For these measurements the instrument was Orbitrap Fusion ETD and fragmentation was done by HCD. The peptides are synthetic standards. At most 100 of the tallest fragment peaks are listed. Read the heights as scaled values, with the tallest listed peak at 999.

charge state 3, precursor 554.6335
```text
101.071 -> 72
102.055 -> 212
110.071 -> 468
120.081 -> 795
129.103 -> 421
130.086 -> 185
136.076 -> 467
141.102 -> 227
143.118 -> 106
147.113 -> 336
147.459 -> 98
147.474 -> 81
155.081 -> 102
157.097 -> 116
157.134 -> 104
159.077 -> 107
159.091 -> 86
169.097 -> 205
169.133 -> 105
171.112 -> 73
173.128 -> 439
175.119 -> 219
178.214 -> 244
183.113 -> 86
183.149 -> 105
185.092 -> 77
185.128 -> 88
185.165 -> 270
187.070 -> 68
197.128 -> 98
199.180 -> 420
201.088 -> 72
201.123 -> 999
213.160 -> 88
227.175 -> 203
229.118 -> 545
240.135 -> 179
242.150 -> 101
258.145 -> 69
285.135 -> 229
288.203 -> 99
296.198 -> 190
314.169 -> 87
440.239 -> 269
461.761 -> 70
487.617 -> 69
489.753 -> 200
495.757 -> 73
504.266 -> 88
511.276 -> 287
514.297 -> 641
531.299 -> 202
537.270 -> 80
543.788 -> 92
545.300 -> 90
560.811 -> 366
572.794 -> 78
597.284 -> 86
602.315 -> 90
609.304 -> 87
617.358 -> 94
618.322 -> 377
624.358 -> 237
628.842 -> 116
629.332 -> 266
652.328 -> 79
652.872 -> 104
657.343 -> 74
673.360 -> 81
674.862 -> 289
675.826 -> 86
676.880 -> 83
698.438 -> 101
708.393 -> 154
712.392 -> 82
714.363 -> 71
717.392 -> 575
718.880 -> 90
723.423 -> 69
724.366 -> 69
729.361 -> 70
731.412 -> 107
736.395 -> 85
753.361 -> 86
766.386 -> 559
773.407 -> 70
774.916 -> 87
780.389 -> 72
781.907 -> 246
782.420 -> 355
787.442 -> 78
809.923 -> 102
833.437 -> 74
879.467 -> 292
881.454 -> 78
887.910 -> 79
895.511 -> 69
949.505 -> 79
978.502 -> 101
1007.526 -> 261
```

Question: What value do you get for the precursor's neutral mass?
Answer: The calculation (m/z − 1.00728) × 3 returns 1660.879 Da.

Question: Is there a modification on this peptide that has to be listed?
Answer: The answer is no.

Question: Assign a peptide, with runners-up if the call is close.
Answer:
1. VEEALIQIHDPELR - confident, 99%

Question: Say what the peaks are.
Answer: [(101.07, "imm. Q"), (102.06, "imm. E"), (110.07, "imm. H"), (175.12, "y1+"), (201.12, "a2+"), (229.12, "b2+"), (288.20, "y2+"), (314.17, "int. EAL"), (440.24, "y7++"), (495.76, "y8-NH3++"), (504.27, "y8++"), (514.30, "y4+"), (560.81, "y9++"), (617.36, "y10++"), (629.33, "y5+"), (652.87, "y11++"), (708.39, "y12-H2O++"), (717.39, "y12++"), (766.39, "y6+"), (773.41, "y13-NH3++"), (781.91, "y13++"), (782.42, "y13++ iso1"), (879.47, "y7+"), (1007.53, "y8+")]

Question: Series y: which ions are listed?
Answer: y1, y2, y4, y5, y6, y7, y8, y9, y10, y11, y12 and y13.

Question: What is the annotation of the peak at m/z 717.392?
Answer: The identity of the m/z 717.392 peak is y12++: the last 12 residues (EALIQIHDPELR), charge 2+.

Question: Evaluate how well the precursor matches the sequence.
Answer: The computed m/z is 554.6334; the error is therefore +0.1 ppm.

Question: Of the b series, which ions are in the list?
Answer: b2.